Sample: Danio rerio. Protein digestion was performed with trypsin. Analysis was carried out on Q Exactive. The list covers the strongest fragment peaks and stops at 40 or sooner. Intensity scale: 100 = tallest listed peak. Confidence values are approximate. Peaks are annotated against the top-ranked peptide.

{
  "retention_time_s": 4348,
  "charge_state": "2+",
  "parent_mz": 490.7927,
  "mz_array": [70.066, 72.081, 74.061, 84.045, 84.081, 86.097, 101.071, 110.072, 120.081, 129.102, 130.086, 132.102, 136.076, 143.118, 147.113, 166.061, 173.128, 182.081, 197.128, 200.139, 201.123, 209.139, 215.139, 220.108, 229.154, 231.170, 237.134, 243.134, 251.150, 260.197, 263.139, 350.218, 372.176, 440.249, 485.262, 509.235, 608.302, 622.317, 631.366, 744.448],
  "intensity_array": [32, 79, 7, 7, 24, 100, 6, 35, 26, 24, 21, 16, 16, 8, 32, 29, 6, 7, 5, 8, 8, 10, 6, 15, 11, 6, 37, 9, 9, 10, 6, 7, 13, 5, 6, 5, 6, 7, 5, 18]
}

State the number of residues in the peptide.
It contains 8 residues.

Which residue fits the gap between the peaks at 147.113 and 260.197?
The distance between the peaks is 113.084, which fits the residue mass of leucine or isoleucine (L/I), 113.084.

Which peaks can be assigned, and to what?
y1 +K 147.113, y2 +L 260.197, y5 +EEL 631.366, y6 +L 744.448, b2 +VH 237.134, b3 +L 350.218, b5 +EE 608.302, y1-H2O 129.102, y1-NH3 130.086, a2 209.139, internal LE-CO 215.139, internal LE 243.134, internal HL 251.150, internal LEE 372.176, internal LEEL 485.262, internal HLEE 509.235, imm(V) 72.081, imm(E-H2O) 84.045, imm(K-NH3) 84.081, imm(L/I) 86.097, imm(H) 110.072

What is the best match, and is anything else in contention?
VHLEELLK - 0.99